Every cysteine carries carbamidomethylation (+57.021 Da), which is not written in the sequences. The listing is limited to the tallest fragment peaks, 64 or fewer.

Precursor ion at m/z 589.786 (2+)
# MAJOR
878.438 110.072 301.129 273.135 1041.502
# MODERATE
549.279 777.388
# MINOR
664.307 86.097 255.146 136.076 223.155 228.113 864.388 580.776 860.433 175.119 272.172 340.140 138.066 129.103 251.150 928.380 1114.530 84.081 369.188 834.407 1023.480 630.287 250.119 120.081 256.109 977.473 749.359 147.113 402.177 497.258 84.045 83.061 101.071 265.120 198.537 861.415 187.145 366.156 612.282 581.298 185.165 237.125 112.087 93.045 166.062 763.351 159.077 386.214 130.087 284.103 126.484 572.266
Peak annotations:
175.119,y1 +R
272.172,y2 +P
386.214,y3 +N
549.279,y4 +Y
664.307,y5 +D
777.388,y6 +I
878.438,y7 +T
1041.502,y8 +Y
301.129,b2 +HY
402.177,b3 +T
630.287,b5 +ID
255.146,y2-NH3
369.188,y3-NH3
860.433,y7-H2O
861.415,y7-NH3
612.282,b5-H2O
273.135,a2
580.776,precursor-H2O²⁺
237.125,int. YT-CO
265.120,int. YT
86.097,Imm-L/I
110.072,Imm-H
112.087,Imm-R-NH3
136.076,Imm-Y
Top hit: HYTIDYNPR
Probability correct: 99%
Lower-ranked matches: none
PTMs: none; Theoretical neutral mass: 1177.5516 Da; Bonds covered: 8 of 8; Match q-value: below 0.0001; Measured neutral mass: 1177.557 Da; Order not shown by the fragments: none

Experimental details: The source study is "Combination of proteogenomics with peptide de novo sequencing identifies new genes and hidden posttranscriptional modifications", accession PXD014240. Sample from Sordaria macrospora. The sample: strain: R19027 (wild type); genotype: wild type; genome: PRJNA391581; material: mycelium; time: 7 days; medium: BMM liquid medium; method: trypsin digestion, pH 8. Proteolysis was carried out with trypsin.